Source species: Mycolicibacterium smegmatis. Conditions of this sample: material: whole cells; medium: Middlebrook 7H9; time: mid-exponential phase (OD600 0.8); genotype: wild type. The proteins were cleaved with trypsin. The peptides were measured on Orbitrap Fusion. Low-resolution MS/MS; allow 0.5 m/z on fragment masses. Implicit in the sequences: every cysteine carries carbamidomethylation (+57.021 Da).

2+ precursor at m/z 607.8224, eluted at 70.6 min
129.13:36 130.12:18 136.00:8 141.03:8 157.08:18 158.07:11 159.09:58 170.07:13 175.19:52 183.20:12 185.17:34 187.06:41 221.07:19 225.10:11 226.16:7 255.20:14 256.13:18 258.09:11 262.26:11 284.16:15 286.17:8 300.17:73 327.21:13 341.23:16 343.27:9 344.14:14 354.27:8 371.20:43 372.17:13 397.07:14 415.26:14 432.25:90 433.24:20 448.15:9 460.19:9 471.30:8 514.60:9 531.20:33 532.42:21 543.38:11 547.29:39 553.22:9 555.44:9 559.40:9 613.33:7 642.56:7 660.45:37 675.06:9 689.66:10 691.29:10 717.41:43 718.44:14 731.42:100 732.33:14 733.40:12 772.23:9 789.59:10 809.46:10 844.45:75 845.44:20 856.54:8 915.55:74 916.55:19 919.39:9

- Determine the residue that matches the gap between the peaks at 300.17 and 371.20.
  Delta = 71.03; match: alanine (A) (residue mass 71.04).

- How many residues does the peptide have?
  Length: 11 residues.

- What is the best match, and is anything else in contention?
  1) DALALALDQER: 0.99

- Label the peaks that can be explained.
  y1	175.19
y3	432.25
y4	547.29
y5	660.45
y6	731.42
y7	844.45
y8	915.55
b2	187.06
b3	300.17
b4	371.20
b6	555.44
y1-H2O	157.08
y2-H2O	286.17
y3-NH3	415.26
b4-NH3	354.27
a2	159.09
a4	343.27
b4 isotope	372.17
y3 isotope	433.24
y6 isotope	732.33
y7 isotope	845.44
y8 isotope	916.55